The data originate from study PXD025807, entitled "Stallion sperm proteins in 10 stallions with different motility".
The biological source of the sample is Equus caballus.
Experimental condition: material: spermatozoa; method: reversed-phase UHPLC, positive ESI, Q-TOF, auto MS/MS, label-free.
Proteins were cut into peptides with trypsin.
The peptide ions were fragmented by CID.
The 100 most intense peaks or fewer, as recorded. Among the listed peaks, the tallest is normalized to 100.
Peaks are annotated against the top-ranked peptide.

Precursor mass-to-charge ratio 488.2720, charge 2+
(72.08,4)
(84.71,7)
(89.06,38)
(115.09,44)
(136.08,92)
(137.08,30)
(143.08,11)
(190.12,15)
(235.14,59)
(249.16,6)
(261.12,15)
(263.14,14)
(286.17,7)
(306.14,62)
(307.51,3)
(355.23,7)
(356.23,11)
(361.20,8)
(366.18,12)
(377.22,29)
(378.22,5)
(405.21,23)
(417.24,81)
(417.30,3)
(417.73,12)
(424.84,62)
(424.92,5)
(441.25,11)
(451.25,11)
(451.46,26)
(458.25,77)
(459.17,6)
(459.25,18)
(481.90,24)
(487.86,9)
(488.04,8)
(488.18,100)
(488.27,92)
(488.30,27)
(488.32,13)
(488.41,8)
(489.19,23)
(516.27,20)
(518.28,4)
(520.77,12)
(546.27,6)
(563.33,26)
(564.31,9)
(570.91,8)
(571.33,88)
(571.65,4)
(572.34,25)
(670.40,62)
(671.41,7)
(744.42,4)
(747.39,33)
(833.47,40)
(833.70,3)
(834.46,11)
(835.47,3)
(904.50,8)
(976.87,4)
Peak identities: {"72.08": "imm V", "115.09": "a2", "136.08": "imm Y", "143.08": "b2", "235.14": "internal YV-CO", "263.14": "internal YV", "286.17": "y4++", "306.14": "b3", "361.20": "y2", "377.22": "a4", "378.22": "a4 M+1", "405.21": "b4", "417.24": "y6++", "458.25": "y3", "459.25": "y3 M+1", "571.33": "y4", "572.34": "y4 M+1", "670.40": "y5", "671.41": "y5 M+1", "833.47": "y6", "904.50": "y7"}
Rank 1: AAYVLPWR, probability 99%
Elemental formula: C48H70N12O10
Matched intensity: 51%
Organism: Equus caballus
Precursor neutral mass: 974.529 Da
Stretches of unproven order: W7-R8